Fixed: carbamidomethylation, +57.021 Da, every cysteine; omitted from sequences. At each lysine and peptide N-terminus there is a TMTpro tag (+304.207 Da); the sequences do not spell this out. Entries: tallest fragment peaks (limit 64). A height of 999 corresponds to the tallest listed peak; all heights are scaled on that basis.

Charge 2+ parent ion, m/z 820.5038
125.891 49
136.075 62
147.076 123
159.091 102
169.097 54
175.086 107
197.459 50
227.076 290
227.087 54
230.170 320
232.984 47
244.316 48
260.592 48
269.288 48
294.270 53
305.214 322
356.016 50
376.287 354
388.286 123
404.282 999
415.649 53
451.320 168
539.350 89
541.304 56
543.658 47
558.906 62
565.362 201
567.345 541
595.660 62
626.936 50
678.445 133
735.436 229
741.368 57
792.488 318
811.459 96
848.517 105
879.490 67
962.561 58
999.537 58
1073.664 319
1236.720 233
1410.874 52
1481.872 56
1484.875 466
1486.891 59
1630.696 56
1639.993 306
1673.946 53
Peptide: VYPAINLNK
Certainty: near certain
Elemental formula: C64[13C]14H128N14[15N]4O19
Precursor error: -1.4 ppm
Backbone bonds with an ion: 7 of 8
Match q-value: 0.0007
Observed mass: 1638.993 Da
Explained peaks: y1 = 451.320; y2 = 565.362; y3 = 678.445; y4 = 792.488; y7 = 1073.664; y8 = 1236.720; b1 = 404.282; b2 = 567.345; b4 = 735.436; b5 = 848.517; b6 = 962.561; a1 = 376.287; a2 = 539.350; precursor = 1639.993; PA internal = 169.097; Y immonium = 136.075; tag ion = 305.214

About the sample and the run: Enzyme used for proteolysis: trypsin. Spectra were acquired on Orbitrap Exploris 480. Where isotope peaks gave a fragment's charge, it was converted to its singly charged m/z.